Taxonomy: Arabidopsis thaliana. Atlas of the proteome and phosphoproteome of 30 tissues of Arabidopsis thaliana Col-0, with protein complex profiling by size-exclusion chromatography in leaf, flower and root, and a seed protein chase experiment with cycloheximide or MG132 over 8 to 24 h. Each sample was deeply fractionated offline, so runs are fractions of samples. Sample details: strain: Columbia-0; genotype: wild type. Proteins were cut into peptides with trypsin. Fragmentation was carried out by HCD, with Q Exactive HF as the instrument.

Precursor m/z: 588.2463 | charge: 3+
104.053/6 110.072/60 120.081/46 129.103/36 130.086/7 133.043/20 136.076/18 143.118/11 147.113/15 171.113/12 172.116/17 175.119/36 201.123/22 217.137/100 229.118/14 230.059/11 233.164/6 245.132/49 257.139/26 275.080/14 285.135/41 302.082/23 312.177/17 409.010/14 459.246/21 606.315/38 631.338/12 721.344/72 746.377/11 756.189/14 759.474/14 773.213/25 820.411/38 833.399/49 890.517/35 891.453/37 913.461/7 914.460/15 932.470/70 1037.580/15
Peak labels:
mz,ion
175.119,y1
312.177,y2
459.246,y3
606.315,y4
721.344,y5
820.411,y6
891.453,y7
773.213,b7
756.189,b7-NH3
230.059,a2
110.072,immonium H
120.081,immonium F
Assignment: C[Pyro-carbamidomethyl]NNDNGDVAVDFFHR
Certainty: 0.65
Observed mass: 1761.717 Da